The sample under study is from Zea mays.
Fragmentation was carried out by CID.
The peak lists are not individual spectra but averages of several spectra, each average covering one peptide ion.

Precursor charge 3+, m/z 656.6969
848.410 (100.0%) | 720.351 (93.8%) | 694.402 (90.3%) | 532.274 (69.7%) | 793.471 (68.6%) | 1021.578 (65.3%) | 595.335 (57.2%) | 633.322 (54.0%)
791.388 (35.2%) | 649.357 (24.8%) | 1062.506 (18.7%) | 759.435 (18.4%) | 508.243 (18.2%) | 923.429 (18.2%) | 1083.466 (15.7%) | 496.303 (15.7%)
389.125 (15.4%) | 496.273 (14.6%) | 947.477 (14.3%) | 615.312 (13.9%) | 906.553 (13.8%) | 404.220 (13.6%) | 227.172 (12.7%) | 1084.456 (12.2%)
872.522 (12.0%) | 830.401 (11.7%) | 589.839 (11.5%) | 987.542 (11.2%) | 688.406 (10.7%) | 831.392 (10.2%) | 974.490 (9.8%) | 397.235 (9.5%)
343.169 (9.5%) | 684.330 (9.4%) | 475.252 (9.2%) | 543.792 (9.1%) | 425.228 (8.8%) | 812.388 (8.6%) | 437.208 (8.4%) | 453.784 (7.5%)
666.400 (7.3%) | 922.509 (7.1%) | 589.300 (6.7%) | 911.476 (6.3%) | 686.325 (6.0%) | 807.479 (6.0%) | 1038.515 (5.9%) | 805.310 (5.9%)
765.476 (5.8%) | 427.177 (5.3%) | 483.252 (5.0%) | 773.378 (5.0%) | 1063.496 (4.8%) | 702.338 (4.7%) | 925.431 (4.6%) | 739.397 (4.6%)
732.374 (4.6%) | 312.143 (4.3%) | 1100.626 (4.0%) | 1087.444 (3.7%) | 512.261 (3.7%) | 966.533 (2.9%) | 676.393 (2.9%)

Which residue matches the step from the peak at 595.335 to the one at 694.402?
Observed 99.067, residue mass 99.068, matched to valine (V).

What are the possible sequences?
VPVDLAVVLDVGASTGAGTAR
P(correct): 99%
Competing matches: none

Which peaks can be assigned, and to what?
ion	m/z
y4	404.220
y5	475.252
y6	532.274
y7	633.322
y8	720.351
y9	791.388
y10	848.410
y11	947.477
y12	1062.506
b6	595.335
b7	694.402
b8	793.471
b9	906.553
b10	1021.578
y7-H2O	615.312
y8-H2O	702.338
y9-H2O	773.378
y10-H2O	830.401
b7-H2O	676.393
a7	666.400
a8	765.476
internal PVDL	425.228
internal PVDLA	496.273
y10-H2O isotope	831.392
y12 isotope	1063.496